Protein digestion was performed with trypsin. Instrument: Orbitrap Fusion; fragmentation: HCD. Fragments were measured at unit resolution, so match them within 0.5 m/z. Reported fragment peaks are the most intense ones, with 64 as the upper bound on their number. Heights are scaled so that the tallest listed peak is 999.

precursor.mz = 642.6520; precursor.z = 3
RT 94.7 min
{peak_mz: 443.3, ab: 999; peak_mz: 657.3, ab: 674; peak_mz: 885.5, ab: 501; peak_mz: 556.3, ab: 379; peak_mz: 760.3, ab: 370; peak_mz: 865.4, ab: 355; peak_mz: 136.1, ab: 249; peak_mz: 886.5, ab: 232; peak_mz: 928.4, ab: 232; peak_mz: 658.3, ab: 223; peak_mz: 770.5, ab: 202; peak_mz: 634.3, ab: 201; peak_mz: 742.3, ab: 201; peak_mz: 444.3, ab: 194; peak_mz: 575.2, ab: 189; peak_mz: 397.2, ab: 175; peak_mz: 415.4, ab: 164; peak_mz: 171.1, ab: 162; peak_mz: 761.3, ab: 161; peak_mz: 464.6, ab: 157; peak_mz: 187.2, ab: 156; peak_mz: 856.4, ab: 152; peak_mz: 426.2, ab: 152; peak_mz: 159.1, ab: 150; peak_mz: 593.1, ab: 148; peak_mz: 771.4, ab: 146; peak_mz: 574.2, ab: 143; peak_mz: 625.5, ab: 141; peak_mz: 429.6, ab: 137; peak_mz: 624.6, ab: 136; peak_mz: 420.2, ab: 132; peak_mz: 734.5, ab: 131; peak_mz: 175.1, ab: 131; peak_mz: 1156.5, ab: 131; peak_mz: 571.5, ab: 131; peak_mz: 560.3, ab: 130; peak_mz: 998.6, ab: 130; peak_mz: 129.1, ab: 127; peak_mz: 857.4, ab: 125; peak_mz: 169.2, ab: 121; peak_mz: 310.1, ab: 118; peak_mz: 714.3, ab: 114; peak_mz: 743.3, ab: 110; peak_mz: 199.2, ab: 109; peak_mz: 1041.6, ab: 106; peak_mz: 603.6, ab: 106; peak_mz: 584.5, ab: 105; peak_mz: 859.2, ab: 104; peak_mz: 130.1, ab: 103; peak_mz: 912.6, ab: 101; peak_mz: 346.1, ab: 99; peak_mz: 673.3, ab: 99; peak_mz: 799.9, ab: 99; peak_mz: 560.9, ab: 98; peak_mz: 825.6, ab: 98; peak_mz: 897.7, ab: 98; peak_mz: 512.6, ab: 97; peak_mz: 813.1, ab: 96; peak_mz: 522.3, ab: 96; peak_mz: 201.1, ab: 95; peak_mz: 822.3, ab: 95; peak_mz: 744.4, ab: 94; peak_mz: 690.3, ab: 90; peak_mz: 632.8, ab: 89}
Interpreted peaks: 175.1 y1 | 346.1 y3 | 556.3 y5 | 657.3 y6 | 770.5 y7 | 885.5 y8 | 998.6 y9 | 310.1 b3 | 574.2 b5 | 760.3 b6 | 928.4 b8 | 1156.5 b10 | 426.2 y4-NH3 | 443.3 y4 or y8²⁺ | 742.3 b6-H2O or b13²⁺ | 136.1 imm(Y) | 159.1 imm(W) | 658.3 y6+i | 761.3 b6+i | 886.5 y8+i
Putative IDs:
* GN(deam)HYTWPAIDITLPGNR (0.95)
Elemental formula: C87H128N24O26 | Calculated monoisotopic mass: 1924.9432 Da | Mass error: -4.7 ppm | Matched intensity: 49% | Bonds covered: 10 of 16 | Measured neutral mass: 1924.934 Da | Residues whose order the peaks leave open: G1-H3, Y4-T5, P7-A8, L13-P14, G15-N16